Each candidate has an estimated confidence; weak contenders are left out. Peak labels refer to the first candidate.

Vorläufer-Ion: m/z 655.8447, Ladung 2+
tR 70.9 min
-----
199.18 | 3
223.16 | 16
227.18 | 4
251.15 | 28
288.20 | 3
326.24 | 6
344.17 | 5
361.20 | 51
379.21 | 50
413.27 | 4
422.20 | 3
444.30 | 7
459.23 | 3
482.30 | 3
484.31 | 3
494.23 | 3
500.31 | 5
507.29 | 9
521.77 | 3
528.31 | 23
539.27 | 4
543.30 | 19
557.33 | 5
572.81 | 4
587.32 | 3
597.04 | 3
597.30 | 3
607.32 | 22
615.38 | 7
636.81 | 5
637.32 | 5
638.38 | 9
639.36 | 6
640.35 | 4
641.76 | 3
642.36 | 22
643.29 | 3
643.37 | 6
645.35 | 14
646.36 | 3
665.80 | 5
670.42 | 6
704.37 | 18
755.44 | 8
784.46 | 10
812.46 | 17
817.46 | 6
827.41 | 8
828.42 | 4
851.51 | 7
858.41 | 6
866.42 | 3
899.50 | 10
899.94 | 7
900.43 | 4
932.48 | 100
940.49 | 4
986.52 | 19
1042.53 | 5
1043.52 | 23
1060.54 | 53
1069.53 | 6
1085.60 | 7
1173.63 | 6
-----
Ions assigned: 223.16 is a2, 251.15 is b2, 361.20 is b3-H2O, 379.21 is b3, 494.23 is y4, 521.77 is y9-H2O++, 607.32 is y5, 704.37 is b6, 817.46 is b7, 932.48 is b8, 1042.53 is y9-H2O, 1043.52 is y9-NH3, 1060.54 is y9, 1173.63 is y10
Interpretation: HIQPIDLDFGR
Estimated confidence: high
Modifications: none
Elemental formula: C59H91N17O17
Calculated monoisotopic mass: 1309.6779 Da
Matched intensity: 53%
Backbone bonds with an ion: 6 of 10
Precursor neutral mass: 1309.675 Da
Order not shown by the fragments: P4-D6, F9-R11

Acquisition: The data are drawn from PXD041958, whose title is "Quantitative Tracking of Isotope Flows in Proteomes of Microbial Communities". Protein cleavage by trypsin. Mass spectrometer LTQ Orbitrap Velos, fragmentation CID.